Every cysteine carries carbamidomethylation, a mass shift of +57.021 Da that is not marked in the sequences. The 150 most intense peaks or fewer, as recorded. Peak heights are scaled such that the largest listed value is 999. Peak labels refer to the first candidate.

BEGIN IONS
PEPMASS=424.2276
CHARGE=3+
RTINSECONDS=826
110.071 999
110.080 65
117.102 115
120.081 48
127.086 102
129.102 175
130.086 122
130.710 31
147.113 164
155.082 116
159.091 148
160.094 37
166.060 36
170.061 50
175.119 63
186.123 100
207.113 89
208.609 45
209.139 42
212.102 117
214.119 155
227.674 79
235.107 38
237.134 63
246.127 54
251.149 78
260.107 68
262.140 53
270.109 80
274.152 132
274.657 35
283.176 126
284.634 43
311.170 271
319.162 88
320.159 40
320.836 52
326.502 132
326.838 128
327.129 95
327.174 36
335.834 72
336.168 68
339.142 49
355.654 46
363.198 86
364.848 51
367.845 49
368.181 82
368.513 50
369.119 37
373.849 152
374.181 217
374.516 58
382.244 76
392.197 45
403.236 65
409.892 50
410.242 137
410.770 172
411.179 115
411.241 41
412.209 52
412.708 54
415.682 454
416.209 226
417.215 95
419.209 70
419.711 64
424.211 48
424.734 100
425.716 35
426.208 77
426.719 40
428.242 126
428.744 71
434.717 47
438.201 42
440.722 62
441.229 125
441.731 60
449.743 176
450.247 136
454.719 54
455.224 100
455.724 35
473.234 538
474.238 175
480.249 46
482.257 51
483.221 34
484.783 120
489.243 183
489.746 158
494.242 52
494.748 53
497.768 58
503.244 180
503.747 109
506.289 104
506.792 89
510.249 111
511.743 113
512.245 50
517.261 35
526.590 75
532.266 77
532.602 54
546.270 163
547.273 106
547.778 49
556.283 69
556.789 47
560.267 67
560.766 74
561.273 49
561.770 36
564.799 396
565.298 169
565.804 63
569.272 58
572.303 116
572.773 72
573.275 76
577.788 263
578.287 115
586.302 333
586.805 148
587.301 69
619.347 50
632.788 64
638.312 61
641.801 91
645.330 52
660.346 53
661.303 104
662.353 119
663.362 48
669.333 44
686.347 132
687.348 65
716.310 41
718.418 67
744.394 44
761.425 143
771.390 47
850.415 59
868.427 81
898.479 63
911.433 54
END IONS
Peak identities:
y1+ +R	175.119
y3+ +ST	363.198
y5+ +QK[Carbamyl]	662.353
y6+ +V	761.425
y7+ +H	898.479
y7++	449.743
y8++ +L	506.289
y9++ +C	586.302
b2+ +VC	260.107
b4+ +LH	510.249
y5-NH3+	645.330
y6-NH3+	744.394
y7-NH3++	441.229
y8-NH3++	497.768
y9-NH3++	577.788
CLH internal	411.179
imm. H	110.071
y7-NH3++ isotope	441.731
y7++ isotope	450.247
y8++ isotope	506.792
y9-NH3++ isotope	578.287
y9++ isotope	586.805
y9++ 2nd isotope	587.301
y5+ isotope	663.362
Leading candidate: VCLHVQK[Carbamyl]STR
Confidence in the match: 85%
Modifications: carbamylation on K7; Chemical formula: C52H91N19O16S; Calculated monoisotopic mass: 1269.6612 Da; Precursor error: -0.2 ppm; Share of listed intensity explained: 24%; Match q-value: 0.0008; Source protein: Integrin alpha-M (ITGAM, P11215); Measured neutral mass: 1269.661 Da; Stretches of unproven order: Q6-K7, S8-T9

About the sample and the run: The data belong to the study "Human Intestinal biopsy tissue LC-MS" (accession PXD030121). Organism: Homo sapiens. Biopsy ground in liquid nitrogen, TCA/acetone precipitation, urea solubilisation, reduction/alkylation, trypsin digestion; EASY-nLC 1200 nanoflow LC, Orbitrap Exploris 480, label-free. For digestion, trypsin was used. Fragment spectra were generated by HCD and measured on Orbitrap Exploris 480.